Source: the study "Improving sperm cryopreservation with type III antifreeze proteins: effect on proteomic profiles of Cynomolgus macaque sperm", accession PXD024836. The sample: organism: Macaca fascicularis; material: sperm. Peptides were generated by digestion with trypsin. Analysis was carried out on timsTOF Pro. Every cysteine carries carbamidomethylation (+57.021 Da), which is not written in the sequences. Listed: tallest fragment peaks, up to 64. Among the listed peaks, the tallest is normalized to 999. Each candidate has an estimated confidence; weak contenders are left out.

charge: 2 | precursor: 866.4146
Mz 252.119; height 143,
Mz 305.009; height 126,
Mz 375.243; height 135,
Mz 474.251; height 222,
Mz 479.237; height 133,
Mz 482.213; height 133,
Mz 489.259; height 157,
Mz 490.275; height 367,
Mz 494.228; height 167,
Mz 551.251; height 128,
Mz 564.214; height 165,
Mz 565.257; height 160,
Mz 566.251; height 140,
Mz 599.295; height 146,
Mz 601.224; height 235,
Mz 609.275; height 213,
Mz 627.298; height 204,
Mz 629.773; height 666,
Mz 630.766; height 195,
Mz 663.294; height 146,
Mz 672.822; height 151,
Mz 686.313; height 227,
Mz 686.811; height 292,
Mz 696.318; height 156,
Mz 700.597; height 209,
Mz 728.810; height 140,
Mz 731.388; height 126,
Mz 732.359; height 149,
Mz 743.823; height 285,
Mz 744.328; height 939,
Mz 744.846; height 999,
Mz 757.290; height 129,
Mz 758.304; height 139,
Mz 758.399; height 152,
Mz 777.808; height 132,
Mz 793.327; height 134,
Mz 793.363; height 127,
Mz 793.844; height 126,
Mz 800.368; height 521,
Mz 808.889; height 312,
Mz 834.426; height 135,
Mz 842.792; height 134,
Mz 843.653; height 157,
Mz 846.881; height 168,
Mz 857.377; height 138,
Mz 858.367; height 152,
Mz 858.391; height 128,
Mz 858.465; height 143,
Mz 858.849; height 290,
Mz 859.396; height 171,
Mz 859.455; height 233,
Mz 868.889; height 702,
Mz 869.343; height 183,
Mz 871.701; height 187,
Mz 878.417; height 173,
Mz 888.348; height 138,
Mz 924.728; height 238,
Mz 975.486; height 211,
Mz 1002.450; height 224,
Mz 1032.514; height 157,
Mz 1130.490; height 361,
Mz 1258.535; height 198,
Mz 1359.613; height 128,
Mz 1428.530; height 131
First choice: DKPHMQTYEIDLNK (60%); something unlisted (40%)
Ions assigned:
Mz 252.119; height 143; annotation n/a,
Mz 305.009; height 126; annotation n/a,
Mz 375.243; height 135; annotation n/a,
Mz 474.251; height 222; annotation n/a,
Mz 479.237; height 133; annotation n/a,
Mz 482.213; height 133; annotation n/a,
Mz 489.259; height 157; annotation y4,
Mz 490.275; height 367; annotation n/a,
Mz 494.228; height 167; annotation n/a,
Mz 551.251; height 128; annotation n/a,
Mz 564.214; height 165; annotation n/a,
Mz 565.257; height 160; annotation n/a,
Mz 566.251; height 140; annotation n/a,
Mz 599.295; height 146; annotation n/a,
Mz 601.224; height 235; annotation n/a,
Mz 609.275; height 213; annotation b5,
Mz 627.298; height 204; annotation n/a,
Mz 629.773; height 666; annotation n/a,
Mz 630.766; height 195; annotation n/a,
Mz 663.294; height 146; annotation n/a,
Mz 672.822; height 151; annotation n/a,
Mz 686.313; height 227; annotation n/a,
Mz 686.811; height 292; annotation n/a,
Mz 696.318; height 156; annotation y11++,
Mz 700.597; height 209; annotation n/a,
Mz 728.810; height 140; annotation n/a,
Mz 731.388; height 126; annotation y6,
Mz 732.359; height 149; annotation n/a,
Mz 743.823; height 285; annotation n/a,
Mz 744.328; height 939; annotation n/a,
Mz 744.846; height 999; annotation y12++,
Mz 757.290; height 129; annotation n/a,
Mz 758.304; height 139; annotation n/a,
Mz 758.399; height 152; annotation n/a,
Mz 777.808; height 132; annotation n/a,
Mz 793.327; height 134; annotation n/a,
Mz 793.363; height 127; annotation b13++,
Mz 793.844; height 126; annotation n/a,
Mz 800.368; height 521; annotation n/a,
Mz 808.889; height 312; annotation y13++,
Mz 834.426; height 135; annotation n/a,
Mz 842.792; height 134; annotation n/a,
Mz 843.653; height 157; annotation n/a,
Mz 846.881; height 168; annotation n/a,
Mz 857.377; height 138; annotation n/a,
Mz 858.367; height 152; annotation n/a,
Mz 858.391; height 128; annotation n/a,
Mz 858.465; height 143; annotation n/a,
Mz 858.849; height 290; annotation n/a,
Mz 859.396; height 171; annotation n/a,
Mz 859.455; height 233; annotation n/a,
Mz 868.889; height 702; annotation n/a,
Mz 869.343; height 183; annotation n/a,
Mz 871.701; height 187; annotation n/a,
Mz 878.417; height 173; annotation n/a,
Mz 888.348; height 138; annotation n/a,
Mz 924.728; height 238; annotation n/a,
Mz 975.486; height 211; annotation n/a,
Mz 1002.450; height 224; annotation n/a,
Mz 1032.514; height 157; annotation n/a,
Mz 1130.490; height 361; annotation b9,
Mz 1258.535; height 198; annotation n/a,
Mz 1359.613; height 128; annotation n/a,
Mz 1428.530; height 131; annotation n/a